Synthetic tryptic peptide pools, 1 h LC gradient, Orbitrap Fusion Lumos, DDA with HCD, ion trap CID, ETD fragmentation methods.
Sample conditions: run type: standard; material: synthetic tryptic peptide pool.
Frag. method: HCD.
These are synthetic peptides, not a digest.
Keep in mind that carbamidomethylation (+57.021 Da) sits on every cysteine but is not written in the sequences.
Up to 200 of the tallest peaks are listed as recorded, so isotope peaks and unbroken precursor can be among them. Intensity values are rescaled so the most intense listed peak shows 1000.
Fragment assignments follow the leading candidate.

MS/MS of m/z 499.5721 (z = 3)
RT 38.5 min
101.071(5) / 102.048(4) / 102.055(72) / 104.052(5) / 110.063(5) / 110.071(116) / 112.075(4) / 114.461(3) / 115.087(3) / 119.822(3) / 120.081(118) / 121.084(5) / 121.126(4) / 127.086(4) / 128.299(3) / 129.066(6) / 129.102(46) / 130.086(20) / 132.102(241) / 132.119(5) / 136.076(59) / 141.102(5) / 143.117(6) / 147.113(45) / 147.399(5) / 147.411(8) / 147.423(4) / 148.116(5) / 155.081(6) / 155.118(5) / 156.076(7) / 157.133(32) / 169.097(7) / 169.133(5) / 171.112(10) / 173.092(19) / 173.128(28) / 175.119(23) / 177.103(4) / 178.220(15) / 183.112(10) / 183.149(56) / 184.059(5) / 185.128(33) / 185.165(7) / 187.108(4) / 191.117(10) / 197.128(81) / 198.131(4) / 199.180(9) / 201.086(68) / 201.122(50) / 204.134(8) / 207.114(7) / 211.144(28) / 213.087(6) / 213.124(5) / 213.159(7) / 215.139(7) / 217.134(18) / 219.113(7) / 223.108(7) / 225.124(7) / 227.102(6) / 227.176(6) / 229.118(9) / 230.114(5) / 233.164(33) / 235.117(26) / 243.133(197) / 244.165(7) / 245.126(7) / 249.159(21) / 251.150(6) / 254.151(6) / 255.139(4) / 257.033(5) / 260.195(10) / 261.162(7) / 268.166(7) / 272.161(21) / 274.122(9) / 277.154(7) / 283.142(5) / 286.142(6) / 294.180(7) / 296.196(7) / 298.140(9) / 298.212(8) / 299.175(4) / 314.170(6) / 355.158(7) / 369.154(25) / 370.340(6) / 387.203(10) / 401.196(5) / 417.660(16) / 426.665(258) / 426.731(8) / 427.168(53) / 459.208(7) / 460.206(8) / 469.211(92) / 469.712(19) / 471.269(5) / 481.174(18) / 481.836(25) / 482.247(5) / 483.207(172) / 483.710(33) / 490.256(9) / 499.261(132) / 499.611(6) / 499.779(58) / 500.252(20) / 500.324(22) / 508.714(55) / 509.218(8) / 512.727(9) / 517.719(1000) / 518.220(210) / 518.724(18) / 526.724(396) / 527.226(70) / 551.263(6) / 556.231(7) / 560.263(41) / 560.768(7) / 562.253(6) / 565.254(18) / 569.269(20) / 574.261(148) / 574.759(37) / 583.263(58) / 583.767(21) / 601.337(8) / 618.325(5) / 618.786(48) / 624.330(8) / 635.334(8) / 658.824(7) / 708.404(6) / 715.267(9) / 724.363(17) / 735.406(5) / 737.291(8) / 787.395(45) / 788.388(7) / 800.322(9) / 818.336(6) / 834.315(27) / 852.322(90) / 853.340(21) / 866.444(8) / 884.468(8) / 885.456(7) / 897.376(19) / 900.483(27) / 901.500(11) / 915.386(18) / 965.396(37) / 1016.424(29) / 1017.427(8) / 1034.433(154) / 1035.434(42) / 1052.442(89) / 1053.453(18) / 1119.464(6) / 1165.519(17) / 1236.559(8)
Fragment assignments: imm(E) = 102.055; imm(H) = 110.071; y1 = 132.102; imm(Y) = 136.076; int LA-CO = 157.133; int AE-CO = 173.092; int IS-CO = 173.128; int IS-H2O = 183.112; int LA = 185.128; int AE = 201.086; int IS = 201.122; int DI = 229.118; b2 = 235.117; y2-H2O = 243.133; int SLA-H2O = 254.151; int SLA = 272.161; y3-H2O = 314.170; b6²⁺ = 369.154; int SLAE = 401.196; b7-H2O²⁺ = 417.660; b7²⁺ = 426.665; b7²⁺ isotope = 427.168; b4 = 459.208; b8²⁺ = 483.207; b8²⁺ isotope = 483.710; b9-H2O²⁺ = 517.719; b9-H2O²⁺ isotope = 518.220; b9-H2O²⁺ 2nd isotope = 518.724; b9²⁺ = 526.724; b9²⁺ isotope = 527.226; b5-H2O = 556.231; b10-H2O²⁺ = 574.261; b10-H2O²⁺ isotope = 574.759; b10²⁺ = 583.263; b10²⁺ isotope = 583.767; b11²⁺ = 618.786; int PSHDYD = 715.267; b6 = 737.291; b7-H2O = 834.315; b7 = 852.322; b7 isotope = 853.340; b8 = 965.396; b9-H2O = 1034.433; b9-H2O isotope = 1035.434; b9 = 1052.442; b9 isotope = 1053.453; b10 = 1165.519; b11 = 1236.559
Candidate: HPSHDYDISLAEL, 99%
Modifications: none
Precursor mass error: +0.1 ppm
Intensity explained: 70%
Termini: one end was not made by the enzyme
Order taken from the database: H1-P2, S3-H4, D5-Y6